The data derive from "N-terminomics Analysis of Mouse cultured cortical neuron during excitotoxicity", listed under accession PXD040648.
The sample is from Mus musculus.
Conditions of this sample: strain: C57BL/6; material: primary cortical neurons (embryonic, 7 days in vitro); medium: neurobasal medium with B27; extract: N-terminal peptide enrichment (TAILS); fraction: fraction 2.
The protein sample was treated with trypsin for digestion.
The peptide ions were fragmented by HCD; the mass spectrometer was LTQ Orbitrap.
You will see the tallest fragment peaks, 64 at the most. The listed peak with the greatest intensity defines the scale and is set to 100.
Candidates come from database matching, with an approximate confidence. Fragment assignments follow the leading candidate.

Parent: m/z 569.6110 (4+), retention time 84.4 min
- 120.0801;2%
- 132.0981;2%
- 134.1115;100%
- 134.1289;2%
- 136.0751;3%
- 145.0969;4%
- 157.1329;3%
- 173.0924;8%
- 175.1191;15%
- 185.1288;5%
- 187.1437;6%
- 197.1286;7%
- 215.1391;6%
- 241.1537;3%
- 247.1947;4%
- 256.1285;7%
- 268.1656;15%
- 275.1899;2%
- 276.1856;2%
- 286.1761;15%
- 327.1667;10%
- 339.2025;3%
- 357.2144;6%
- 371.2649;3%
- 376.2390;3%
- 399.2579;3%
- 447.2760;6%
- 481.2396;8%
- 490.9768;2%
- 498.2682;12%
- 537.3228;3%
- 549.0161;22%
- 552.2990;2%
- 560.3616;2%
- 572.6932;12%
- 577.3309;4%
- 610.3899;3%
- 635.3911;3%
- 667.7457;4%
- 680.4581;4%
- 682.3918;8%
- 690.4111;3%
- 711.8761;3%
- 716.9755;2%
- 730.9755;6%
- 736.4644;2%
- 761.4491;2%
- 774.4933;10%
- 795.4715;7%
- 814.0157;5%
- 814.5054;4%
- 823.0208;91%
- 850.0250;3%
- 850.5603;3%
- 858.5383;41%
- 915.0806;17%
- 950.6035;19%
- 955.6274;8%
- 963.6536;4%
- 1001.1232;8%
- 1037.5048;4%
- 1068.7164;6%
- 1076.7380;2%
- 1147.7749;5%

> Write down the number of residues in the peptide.
Number of residues: 20.

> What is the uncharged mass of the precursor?
2274.415 Da = 4 × (m/z − 1.00728).

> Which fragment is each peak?
175.1191 is y1 +R; 498.2682 is y4 +PPE; 682.3918 is y6 +IA; 795.4715 is y7 +I; 955.6274 is y8 +K[+32.0564]; 1068.7164 is y9 +I; 680.4581 is y11++ +MK[+32.0564]; 730.9755 is y12++ +T; 774.4933 is y13++ +S; 823.0208 is y14++ +P; 549.0161 is y14+++; 858.5383 is y15++ +A; 572.6932 is y15+++; 915.0806 is y16++ +L; 610.3899 is y16+++; 950.6035 is y17++ +A; 1001.1232 is y18++ +T; 667.7457 is y18+++; 275.1899 is b2 +[+32.0564]-EI; 376.2390 is b3 +T; 447.2760 is b4 +A; 560.3616 is b5 +L; 481.2396 is y4-NH3; 814.0157 is y14-H2O++; 814.5054 is y14-NH3++; 850.0250 is y15-NH3++; 134.1115 is a1; 247.1947 is a2; 145.0969 is internal-TA-CO; 157.1329 is internal-AL-CO; 173.0924 is internal-TA; 185.1288 is internal-AL; 187.1437 is internal-IT-CO; 197.1286 is internal-IT-H2O; 215.1391 is internal-IT; 256.1285 is internal-APS; 268.1656 is internal-ITA-H2O; 286.1761 is internal-ITA; 357.2144 is internal-TALA; 399.2579 is internal-ITAL; 577.3309 is internal-PSTMK[+32.0564]

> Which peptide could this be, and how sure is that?
[+32.0564]-EITALAPSTMK[+32.0564]IK[+32.0564]IIAPPER (good)

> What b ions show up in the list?
b2, b3, b4 and b5.

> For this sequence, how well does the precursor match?
That is an error of +0.5 ppm, since the calculated m/z is 569.6107.

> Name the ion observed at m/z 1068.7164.
m/z 1068.7164 is labelled y9, which refers to the last 9 residues (IKIIAPPER), charge 1+.

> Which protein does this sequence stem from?
Actin, cytoplasmic 2 (Actg1, P63260), residues 316 to 335; the same sequence is also encoded elsewhere (other genes: 5).